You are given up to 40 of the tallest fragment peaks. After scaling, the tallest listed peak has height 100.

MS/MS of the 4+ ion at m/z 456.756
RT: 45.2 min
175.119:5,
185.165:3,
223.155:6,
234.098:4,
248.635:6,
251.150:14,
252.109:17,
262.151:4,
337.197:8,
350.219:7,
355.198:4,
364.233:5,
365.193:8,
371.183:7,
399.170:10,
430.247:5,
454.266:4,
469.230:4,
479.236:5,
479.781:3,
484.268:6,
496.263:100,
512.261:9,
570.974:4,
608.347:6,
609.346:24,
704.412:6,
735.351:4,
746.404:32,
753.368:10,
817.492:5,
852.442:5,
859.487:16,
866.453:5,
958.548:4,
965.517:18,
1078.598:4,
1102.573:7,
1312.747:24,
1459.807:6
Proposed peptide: LGGHFPGSLVLHIPHSR (0.99)
Share of listed intensity explained: 87%
Cleavages seen: 11 of 16
Source protein: Metallo-beta-lactamase domain-containing protein (SMACR_05009, A0A8S9A6B3)
Observed mass: 1822.995 Da
Residues whose order the peaks leave open: G2-H4, P6-S8, P14-H15
Fragment matches: 496.26 (y4), 746.40 (y6), 609.35 (y5), 1312.75 (y12), 965.52 (b10), 252.11 (int. GGH), 859.49 (y7), 251.15 (int. LH), 753.37 (b8), 512.26 (b5), 365.19 (b4), 337.20 (a4), 350.22 (int. VLH), 1459.81 (y13), 248.64 (y4(2+)), 223.16 (int. LH-CO), 484.27 (a5), 866.45 (b9), 175.12 (y1), 430.25 (y7(2+)), 479.24 (y4-NH3), 364.23 (int. LHI), 1078.60 (b11), 262.15 (y2), 570.97 (y16(3+)), 958.55 (y8), 454.27 (int. PGSLV), 735.35 (b8-H2O), 355.20 (int. PGSL), 479.78 (y8(2+))

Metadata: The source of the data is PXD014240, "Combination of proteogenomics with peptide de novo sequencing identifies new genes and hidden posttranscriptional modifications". organism=Sordaria macrospora. The sample: strain: R19027 (wild type); genotype: wild type; genome: PRJNA391581; material: mycelium; time: 7 days; medium: BMM liquid medium; method: trypsin digestion, pH 8. Peptides were generated by digestion with trypsin.